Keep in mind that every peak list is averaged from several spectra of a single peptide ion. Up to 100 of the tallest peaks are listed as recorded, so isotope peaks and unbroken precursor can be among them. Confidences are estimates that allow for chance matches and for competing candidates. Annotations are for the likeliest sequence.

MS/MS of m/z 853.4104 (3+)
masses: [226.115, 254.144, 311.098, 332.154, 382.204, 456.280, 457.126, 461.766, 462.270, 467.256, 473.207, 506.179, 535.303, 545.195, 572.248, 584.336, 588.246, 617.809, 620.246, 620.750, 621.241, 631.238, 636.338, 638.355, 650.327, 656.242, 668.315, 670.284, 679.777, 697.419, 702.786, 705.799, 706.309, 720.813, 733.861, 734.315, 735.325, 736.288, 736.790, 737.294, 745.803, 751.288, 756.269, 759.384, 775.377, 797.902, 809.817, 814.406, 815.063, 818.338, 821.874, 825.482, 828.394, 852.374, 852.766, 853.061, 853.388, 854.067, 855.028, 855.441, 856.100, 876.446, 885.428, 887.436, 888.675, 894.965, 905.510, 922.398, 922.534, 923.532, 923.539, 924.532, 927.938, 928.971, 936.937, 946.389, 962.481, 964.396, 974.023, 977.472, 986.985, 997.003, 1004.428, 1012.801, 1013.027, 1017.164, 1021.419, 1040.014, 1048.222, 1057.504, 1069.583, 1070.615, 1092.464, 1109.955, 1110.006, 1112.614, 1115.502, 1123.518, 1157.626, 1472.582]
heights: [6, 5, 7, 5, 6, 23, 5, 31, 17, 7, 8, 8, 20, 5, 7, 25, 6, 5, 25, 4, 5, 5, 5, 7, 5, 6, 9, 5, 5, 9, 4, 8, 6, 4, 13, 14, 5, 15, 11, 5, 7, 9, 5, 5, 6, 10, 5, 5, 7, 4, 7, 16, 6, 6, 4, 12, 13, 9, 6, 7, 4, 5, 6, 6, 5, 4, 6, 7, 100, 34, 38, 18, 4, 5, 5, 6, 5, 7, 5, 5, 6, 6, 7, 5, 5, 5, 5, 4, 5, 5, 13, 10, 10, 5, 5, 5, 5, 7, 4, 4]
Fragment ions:
456.28,y(4)
584.34,y(5)
697.42,y(6)
825.48,y(7)
922.53,y(8)
461.77,y(8)(2+)
1069.58,y(9)
535.30,y(9)(2+)
733.86,y(12)(2+)
797.90,y(14)(2+)
1123.52,y(19)(2+)
473.21,b(4)
734.32,b(6)
964.40,b(8)
1021.42,b(9)
1092.46,b(10)
905.51,y(8)-17
977.47,y(17)-18(2+)
818.34,b(7)-17
946.39,b(8)-18
1472.58,b(13)-17
706.31,a(6)
853.39,p(3+)
226.12,PQ internal
311.10,M[Oxidation]Y internal
332.15,SFP internal
467.26,PQIQ internal
545.20,M[Oxidation]YSF internal
462.27,y(8)(2+) 13C
735.33,b(6) 13C
923.53,y(8) 13C
923.54,y(8) 13C
924.53,y(8) 13C2
Rank 1: NVVC[Carbamidomethyl]NFTEGAM[Oxidation]YSFPQIQLPAR
Probability correct: 99%
Competing matches: none
Molecular formula: C113H172N30O34S2
Monoisotopic mass: 2557.2094 Da
Order taken from the database: N1-V3, N5-F6, T7-E8, M11-S13, L19-R22

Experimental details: Sample organism: Zea mays. Fragment ions were generated by CID.